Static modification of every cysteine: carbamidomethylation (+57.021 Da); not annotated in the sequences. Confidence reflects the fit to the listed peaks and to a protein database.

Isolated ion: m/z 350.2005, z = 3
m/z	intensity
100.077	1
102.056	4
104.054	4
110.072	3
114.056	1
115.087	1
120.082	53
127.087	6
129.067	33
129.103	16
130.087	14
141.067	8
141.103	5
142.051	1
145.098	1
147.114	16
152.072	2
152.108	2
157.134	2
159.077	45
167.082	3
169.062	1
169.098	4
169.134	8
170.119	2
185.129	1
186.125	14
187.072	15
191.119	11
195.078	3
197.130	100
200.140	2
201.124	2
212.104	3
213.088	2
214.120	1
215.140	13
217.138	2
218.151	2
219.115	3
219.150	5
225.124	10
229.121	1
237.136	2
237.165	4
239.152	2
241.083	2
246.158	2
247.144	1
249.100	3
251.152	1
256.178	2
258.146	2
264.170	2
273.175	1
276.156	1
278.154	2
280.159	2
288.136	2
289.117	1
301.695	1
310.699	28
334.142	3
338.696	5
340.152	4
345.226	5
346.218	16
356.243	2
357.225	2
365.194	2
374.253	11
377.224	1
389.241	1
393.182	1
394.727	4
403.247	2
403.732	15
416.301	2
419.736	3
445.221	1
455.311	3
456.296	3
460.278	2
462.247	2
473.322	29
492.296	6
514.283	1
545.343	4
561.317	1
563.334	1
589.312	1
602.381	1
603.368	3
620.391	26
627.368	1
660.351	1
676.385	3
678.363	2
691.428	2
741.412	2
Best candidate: EIDAFVRAK [0.99]
Modified residues: none
Matched intensity: 43%
Protein's organism: Homo sapiens
Assigned peaks:
120.082  imm F
473.322  y4
310.699  y5++
620.391  y5
346.218  y6++
129.103  y1-H2O
147.114  y1
403.732  y7++
130.087  y1-NH3
215.140  a2
374.253  y3
225.124  b2-H2O
237.165  y4++
102.056  a1
340.152  b3-H2O
394.727  y7-H2O++
456.296  y4-NH3
334.142  DAF internal
603.368  y5-NH3
455.311  y4-H2O
218.151  y2
201.124  y2-NH3
403.247  FVR internal
357.225  y3-NH3
691.428  y6
460.278  y8++
200.140  y2-H2O
356.243  y3-H2O

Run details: The biological source of the sample is Homo sapiens. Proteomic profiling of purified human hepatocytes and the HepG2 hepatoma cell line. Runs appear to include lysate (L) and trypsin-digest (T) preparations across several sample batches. Sample conditions: method: Q Exactive, LC-MS/MS. Digestion protease: trypsin. Fragmentation = HCD.